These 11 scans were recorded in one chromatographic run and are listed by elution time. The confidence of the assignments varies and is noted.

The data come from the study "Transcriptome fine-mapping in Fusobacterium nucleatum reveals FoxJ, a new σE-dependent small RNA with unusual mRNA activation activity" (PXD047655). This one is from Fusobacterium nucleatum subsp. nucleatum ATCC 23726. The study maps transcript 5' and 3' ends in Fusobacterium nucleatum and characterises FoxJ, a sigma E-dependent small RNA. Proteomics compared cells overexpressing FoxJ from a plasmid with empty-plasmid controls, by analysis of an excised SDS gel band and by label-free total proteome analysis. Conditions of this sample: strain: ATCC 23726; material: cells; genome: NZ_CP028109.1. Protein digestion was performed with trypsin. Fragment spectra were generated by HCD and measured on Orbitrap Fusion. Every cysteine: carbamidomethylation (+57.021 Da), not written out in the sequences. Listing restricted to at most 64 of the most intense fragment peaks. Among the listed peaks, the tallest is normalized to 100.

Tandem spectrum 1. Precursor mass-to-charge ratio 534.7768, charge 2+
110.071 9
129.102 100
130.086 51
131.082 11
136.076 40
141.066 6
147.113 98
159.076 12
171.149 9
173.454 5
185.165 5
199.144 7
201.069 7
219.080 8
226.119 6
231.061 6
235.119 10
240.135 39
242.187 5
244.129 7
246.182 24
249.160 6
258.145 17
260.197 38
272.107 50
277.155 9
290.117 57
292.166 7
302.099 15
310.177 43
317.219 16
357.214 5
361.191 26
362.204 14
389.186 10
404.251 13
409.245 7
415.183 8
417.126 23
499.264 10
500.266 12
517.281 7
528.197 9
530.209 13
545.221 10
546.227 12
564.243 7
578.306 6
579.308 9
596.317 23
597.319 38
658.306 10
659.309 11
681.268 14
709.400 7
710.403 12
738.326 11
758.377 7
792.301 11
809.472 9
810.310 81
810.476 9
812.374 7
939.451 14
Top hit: KDDADLVYK with an M+2 precursor
How sure: near certain, 99%
Peak assignments:
129.102	y1-H2O
130.086	y1-NH3
136.076	immonium Y
147.113	y1
226.119	b2-H2O
244.129	b2
292.166	y2-H2O
302.099	internal DDA
310.177	y2
409.245	y3
415.183	internal DADL
417.126	internal DDAD
528.197	b5-NH3
545.221	b5
546.227	b5 13C
658.306	b6
659.309	b6 13C

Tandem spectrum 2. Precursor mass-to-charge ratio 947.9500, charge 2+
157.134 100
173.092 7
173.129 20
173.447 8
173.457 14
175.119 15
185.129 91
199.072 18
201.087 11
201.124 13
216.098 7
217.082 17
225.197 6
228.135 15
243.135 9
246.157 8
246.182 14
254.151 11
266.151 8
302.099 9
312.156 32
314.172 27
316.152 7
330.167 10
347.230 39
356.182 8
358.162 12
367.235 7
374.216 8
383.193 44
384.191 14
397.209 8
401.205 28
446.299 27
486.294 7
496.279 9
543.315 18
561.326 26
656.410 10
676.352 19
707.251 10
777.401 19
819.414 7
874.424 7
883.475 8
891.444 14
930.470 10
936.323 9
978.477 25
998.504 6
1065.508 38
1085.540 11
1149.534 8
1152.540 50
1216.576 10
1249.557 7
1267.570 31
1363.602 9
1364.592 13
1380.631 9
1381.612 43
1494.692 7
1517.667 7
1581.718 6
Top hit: AIESLNN(deam)SSSNTDDVTVK
How sure: near certain, 98%
Peak assignments:
157.134	a2
173.129	internal SL-CO
185.129	b2
199.072	internal ES-H2O
201.124	internal SL
216.098	internal NT
217.082	internal ES
228.135	internal LN
243.135	internal IE
246.182	y2
312.156	internal IES-H2O
314.172	b3
316.152	internal DVT
330.167	internal IES
347.230	y3
383.193	b4-H2O
401.205	b4
446.299	y4
496.279	b5-H2O
543.315	y5-H2O
561.326	y5
676.352	y6
777.401	y7
874.424	y8-NH3
891.444	y8
978.477	y9
1065.508	y10
1152.540	y11
1249.557	y12-H2O
1267.570	y12
1363.602	y13-H2O
1364.592	y13-NH3
1381.612	y13
1494.692	y14
1581.718	y15

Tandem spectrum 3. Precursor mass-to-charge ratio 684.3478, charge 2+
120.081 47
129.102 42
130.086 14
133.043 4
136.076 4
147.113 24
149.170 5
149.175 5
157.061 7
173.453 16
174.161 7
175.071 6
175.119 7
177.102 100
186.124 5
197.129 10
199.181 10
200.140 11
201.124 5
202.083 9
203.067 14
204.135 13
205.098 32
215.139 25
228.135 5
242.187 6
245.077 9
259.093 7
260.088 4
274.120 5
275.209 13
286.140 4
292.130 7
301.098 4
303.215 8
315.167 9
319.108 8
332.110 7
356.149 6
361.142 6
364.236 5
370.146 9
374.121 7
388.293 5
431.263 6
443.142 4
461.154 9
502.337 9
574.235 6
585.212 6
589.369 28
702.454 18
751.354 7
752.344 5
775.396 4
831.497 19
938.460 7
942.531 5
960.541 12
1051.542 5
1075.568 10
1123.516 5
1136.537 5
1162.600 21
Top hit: GFSDEEISNLKK with an M+1 precursor
How sure: near certain, 99%
Peak assignments:
120.081	immonium F
129.102	y1-H2O
130.086	y1-NH3
147.113	y1
175.071	internal SD-CO
177.102	a2
200.140	internal NL-CO
201.124	internal IS
202.083	internal SN
203.067	internal SD
205.098	b2
228.135	internal NL
242.187	internal LK
245.077	internal DE
259.093	internal EE
274.120	b3-H2O
275.209	y2
292.130	b3
315.167	internal ISN
332.110	internal SDE
374.121	internal DEE
388.293	y3
461.154	internal SDEE
502.337	y4
589.369	y5
702.454	y6
831.497	y7
942.531	y8-H2O
960.541	y8
1075.568	y9
1162.600	y10

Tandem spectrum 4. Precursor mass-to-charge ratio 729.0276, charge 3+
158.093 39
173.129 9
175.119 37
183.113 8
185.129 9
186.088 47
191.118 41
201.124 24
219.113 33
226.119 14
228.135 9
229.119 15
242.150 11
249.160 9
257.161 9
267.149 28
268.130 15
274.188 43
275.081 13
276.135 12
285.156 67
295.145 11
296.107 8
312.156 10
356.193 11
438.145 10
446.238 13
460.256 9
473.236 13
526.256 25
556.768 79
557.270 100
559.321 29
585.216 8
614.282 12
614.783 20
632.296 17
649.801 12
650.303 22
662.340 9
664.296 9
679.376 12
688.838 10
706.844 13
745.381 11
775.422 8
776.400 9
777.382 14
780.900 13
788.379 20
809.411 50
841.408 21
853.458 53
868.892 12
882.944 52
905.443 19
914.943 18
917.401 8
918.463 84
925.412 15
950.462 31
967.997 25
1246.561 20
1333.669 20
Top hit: NAVAFGALLPDQEDRM(ox)HQR with an M+1 precursor
How sure: very likely, 90%
Peak assignments:
158.093	a2
175.119	y1
186.088	b2
242.150	internal AVA
257.161	a3
267.149	b3-H2O
268.130	b3-NH3
276.135	internal AFG
285.156	b3
356.193	b4
585.216	internal PDQED
632.296	y10-CH4SO^2
664.296	y10^2
679.376	y5-CH4SO
745.381	y12-CH4SO^2
777.382	y12^2
809.411	y14-CH4SO^2
841.408	y14^2
882.944	y15-CH4SO^2
914.943	y15^2
918.463	y16-CH4SO^2
950.462	y16^2

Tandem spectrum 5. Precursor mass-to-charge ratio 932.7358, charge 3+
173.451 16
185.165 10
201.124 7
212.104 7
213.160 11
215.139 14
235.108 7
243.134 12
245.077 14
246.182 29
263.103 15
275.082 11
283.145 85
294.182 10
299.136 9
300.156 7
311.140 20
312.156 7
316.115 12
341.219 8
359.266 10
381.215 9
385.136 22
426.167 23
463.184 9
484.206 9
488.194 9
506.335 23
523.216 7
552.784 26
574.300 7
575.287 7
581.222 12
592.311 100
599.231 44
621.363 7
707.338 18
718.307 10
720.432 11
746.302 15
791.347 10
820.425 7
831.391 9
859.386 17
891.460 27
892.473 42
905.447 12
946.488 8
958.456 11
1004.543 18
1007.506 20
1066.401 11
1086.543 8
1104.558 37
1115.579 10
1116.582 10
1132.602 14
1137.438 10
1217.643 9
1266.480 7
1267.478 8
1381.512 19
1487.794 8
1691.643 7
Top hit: YFDEACDFRDGNSNPN(deam)GDVDFIVK with an M+1 precursor
How sure: very likely, 90%
Peak assignments:
246.182	y2
283.145	a2
299.136	internal SNP
311.140	b2
316.115	internal DEA
359.266	y3
385.136	internal PN(deam)GD
426.167	b3
463.184	internal FDEA
484.206	internal PN(deam)GDV
506.335	y4
552.784	y10^2
599.231	internal PN(deam)GDVD
621.363	y5
720.432	y6
892.473	y8
1007.506	y9
1086.543	y10-H2O
1104.558	y10
1691.643	b14

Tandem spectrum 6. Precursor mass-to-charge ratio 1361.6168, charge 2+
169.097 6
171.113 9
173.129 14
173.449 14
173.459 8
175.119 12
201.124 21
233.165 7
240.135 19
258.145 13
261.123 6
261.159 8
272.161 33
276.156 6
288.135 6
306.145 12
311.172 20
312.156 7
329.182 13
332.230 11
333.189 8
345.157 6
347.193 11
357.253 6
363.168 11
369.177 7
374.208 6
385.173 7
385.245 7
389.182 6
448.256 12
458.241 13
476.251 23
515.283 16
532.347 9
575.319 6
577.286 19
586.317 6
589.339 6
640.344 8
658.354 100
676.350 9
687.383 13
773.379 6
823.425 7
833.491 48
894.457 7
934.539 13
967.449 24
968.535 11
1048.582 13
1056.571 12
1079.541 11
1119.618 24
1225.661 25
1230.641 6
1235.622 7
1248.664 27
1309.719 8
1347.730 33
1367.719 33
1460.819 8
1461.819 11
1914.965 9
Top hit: TVAIMSN(deam)NSSDYSDGVANAFVTEAEK with an M+1 precursor
How sure: toss-up, 45%
Other candidates: TVAIMSNN(deam)SSDYSDGVANAFVTEAEK with an M+1 precursor (long shot, 35%); TVAIMSNNSSDYSDGVANAFVTEAEK with an M+2 precursor (long shot, 5%)
Peak assignments (first sequence):
173.129	a2
201.124	b2
258.145	y2-H2O
272.161	b3
276.156	y2
329.182	y3-H2O
347.193	y3
357.253	a4
385.245	b4
577.286	y5
676.350	y6
823.425	y7
894.457	y8
1079.541	y10
1235.622	y12

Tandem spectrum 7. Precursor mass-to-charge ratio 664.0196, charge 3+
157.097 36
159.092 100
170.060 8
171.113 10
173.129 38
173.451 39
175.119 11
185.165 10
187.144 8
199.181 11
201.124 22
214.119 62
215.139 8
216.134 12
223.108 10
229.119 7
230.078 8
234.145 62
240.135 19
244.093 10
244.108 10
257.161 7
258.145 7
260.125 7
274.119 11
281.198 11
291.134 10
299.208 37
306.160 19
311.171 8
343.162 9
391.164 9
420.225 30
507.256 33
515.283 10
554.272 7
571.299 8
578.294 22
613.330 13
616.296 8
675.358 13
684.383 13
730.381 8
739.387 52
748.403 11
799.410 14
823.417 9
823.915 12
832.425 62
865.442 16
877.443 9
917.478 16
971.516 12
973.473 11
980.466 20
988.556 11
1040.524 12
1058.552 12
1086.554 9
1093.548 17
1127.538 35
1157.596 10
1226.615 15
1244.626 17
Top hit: GVGIWGANK(me)IDSSLASWSK
How sure: very likely, 85%
Other candidates: another sequence or form (long shot, 15%)
Peak assignments:
157.097	b2
159.092	immonium W
171.113	internal GI
173.129	internal SL-CO
201.124	internal SL
214.119	b3
216.134	y2-H2O
229.119	internal ID
234.145	y2
244.108	internal WG
257.161	internal NK(me)
274.119	internal SW
420.225	y3
507.256	y4
578.294	y5
675.358	y12^2
730.381	y14-H2O^2
739.387	y14^2
823.417	y15-H2O^2
823.915	y15-NH3^2
832.425	y15^2
865.442	y8
917.478	y17^2
980.466	y9
1093.548	y10

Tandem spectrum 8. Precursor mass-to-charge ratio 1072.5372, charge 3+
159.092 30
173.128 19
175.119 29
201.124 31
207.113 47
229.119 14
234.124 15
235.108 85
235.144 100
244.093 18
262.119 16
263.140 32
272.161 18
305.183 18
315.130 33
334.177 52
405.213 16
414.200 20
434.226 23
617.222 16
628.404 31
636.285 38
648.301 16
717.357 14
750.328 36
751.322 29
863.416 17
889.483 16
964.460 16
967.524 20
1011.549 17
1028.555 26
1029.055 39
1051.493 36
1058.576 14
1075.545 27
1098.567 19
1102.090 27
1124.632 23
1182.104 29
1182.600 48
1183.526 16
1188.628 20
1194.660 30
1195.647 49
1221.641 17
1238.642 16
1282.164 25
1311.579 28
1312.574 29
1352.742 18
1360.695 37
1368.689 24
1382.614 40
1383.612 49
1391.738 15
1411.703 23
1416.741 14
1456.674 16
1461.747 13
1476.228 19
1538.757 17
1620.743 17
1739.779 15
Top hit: YVESGDSLCFGGFTTNRKPYAAVYEIIR with an M+2 precursor
How sure: very likely, 90%
Peak assignments:
175.119	y1
235.144	a2
262.119	internal FGG
263.140	b2
334.177	internal AVY
405.213	internal YAAV
889.483	y15-NH3^2
1028.555	y18^2
1029.055	y18^2 13C
1102.090	y19^2
1182.104	y20^2
1182.600	y20^2 13C
1194.660	y10
1238.642	y21^2
1282.164	y22^2
1411.703	y25^2
1476.228	y26^2

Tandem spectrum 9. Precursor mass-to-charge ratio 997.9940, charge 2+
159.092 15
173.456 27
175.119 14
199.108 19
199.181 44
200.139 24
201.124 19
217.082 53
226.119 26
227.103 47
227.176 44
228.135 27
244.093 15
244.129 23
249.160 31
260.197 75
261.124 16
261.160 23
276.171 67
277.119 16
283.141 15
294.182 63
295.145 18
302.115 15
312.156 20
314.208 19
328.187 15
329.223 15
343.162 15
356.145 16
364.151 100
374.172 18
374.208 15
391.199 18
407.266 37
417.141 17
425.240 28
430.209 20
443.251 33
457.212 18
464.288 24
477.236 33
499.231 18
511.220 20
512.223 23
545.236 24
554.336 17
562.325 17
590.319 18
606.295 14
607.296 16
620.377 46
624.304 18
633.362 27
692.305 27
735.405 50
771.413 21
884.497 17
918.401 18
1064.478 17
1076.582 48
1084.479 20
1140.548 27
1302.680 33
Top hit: KDWDFPEPMLN(deam)GVAVFK with an M+1 precursor
How sure: very likely, 90%
Peak assignments:
159.092	immonium W
226.119	b2-H2O
227.103	b2-NH3
228.135	internal GVA
244.129	b2
276.171	y2-H2O
294.182	y2
343.162	internal N(deam)GVA
374.172	internal FPE
417.141	internal DWD
430.209	b3
457.212	internal PMLN(deam)
464.288	y4
499.231	b8-H2O^2
545.236	b4
620.377	y6
692.305	b5
735.405	y7
918.401	b7
1076.582	y10
1302.680	y12

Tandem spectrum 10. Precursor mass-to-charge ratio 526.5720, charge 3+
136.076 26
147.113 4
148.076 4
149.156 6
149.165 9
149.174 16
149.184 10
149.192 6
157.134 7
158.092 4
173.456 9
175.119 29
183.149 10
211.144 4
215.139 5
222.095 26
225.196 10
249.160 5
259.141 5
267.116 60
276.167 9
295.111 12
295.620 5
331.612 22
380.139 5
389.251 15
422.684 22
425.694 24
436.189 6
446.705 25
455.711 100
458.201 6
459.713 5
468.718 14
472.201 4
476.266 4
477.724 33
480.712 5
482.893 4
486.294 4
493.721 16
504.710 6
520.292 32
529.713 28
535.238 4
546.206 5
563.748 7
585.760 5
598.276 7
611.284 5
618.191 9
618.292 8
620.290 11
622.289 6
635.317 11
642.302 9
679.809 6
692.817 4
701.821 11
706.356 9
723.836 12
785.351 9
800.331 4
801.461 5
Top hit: MYLTDPIADMLTR plus a calcium ion in place of two protons (+37.947 Da), site not determined
How sure: very likely, 90%
Peak assignments:
136.076	immonium Y
158.092	y1-NH3
175.119	y1
259.141	y2-NH3
267.116	a2
276.167	y2
295.111	b2
389.251	y3
482.893	y12^3
520.292	y4
535.238	y9^2
585.760	y10^2
618.292	y5-NH3
635.317	y5
642.302	y11^2
706.356	y6
723.836	y12^2

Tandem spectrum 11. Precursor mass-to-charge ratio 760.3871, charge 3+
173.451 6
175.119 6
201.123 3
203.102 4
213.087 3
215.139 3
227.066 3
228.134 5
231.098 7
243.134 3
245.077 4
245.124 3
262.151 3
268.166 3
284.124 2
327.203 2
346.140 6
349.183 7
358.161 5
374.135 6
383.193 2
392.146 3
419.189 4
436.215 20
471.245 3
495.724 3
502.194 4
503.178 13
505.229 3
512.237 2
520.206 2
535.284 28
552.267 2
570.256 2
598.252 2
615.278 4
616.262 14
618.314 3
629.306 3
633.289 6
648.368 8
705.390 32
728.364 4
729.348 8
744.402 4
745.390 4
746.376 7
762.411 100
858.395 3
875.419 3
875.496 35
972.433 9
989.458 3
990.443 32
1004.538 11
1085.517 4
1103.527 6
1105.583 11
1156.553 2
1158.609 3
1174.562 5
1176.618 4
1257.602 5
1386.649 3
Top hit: QN(deam)FELLEDLATEIGGIVSSSR
How sure: near certain, 99%
Peak assignments:
175.119	y1
203.102	internal TE-CO
213.087	internal TE-H2O
215.139	internal EL-CO
227.066	b2-NH3
228.134	internal IGG
231.098	internal TE
243.134	internal EL
245.077	internal ED
245.124	y2-NH3
262.151	y2
327.203	internal GGIV
349.183	y3
358.161	internal LED
374.135	b3-NH3
392.146	internal N(deam)FE
419.189	y4-NH3
436.215	y4
471.245	internal LLED
502.194	b4-H2O
503.178	b4-NH3
505.229	internal N(deam)FEL
520.206	b4
535.284	y5
615.278	b5-H2O
616.262	b5-NH3
633.289	b5
648.368	y6
705.390	y7
728.364	b6-H2O
729.348	b6-NH3
744.402	y8-H2O
745.390	y8-NH3
746.376	b6
762.411	y8
858.395	b7-NH3
875.419	b7
875.496	y9
972.433	b8-H2O
990.443	b8
1004.538	y10
1085.517	b9-H2O
1103.527	b9
1105.583	y11
1156.553	b10-H2O
1158.609	y12-H2O
1174.562	b10
1176.618	y12
1257.602	b11-H2O
1386.649	b12-H2O